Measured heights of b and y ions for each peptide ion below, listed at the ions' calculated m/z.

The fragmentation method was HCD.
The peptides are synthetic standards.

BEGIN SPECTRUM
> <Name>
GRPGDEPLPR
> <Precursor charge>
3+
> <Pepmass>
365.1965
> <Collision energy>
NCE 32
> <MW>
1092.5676
质荷比, 相对强度, 归属
175.1190, 36, y_1
214.1299, 20, b_2
241.6579, 16, y_4++
272.1717, 100, y_2
306.6404, 9, b_6++
355.1668, 5, b_7++
368.2041, 8, b_4
385.2558, 23, y_3
482.3085, 80, y_4
483.2310, 84, b_5
611.3511, 1, y_5
612.2736, 35, b_6
END SPECTRUM

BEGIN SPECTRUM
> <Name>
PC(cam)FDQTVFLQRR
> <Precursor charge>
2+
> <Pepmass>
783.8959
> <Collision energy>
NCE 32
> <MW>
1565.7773
质荷比, 相对强度, 归属
175.1190, 56, y_1
258.0907, 37, b_2
331.2201, 3, y_2
405.1591, 7, b_3
459.2786, 3, y_3
460.2773, 2, y_7++
520.1860, 25, b_4
524.3065, 100, y_8++
572.3627, 1, y_4
581.8200, 5, y_9++
648.2446, 7, b_5
655.3542, 7, y_10++
696.8401, 2, b_11++
719.4311, 7, y_5
735.3695, 17, y_11++
749.2923, 3, b_6
818.4995, 5, y_6
848.3607, 3, b_7
919.5472, 5, y_7
995.4291, 2, b_8
1047.6058, 8, y_8
1108.5132, 1, b_9
1162.6327, 3, y_9
1309.7012, 2, y_10
1392.6729, 18, b_11
END SPECTRUM

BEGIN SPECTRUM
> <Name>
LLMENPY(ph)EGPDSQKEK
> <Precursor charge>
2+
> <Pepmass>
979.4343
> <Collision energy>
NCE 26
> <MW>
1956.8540
质荷比, 相对强度, 归属
227.1754, 34, b_2
358.2159, 9, b_3
487.2585, 11, b_4
601.3014, 13, b_5
619.3409, 26, y_5
679.2872, 43, y_11++
736.3087, 54, y_12++
800.8300, 23, y_13++
831.4207, 10, y_7
866.3502, 92, y_14++
888.4421, 28, y_8
1070.4264, 9, b_8
1357.5671, 100, y_11
1471.6101, 27, y_12
END SPECTRUM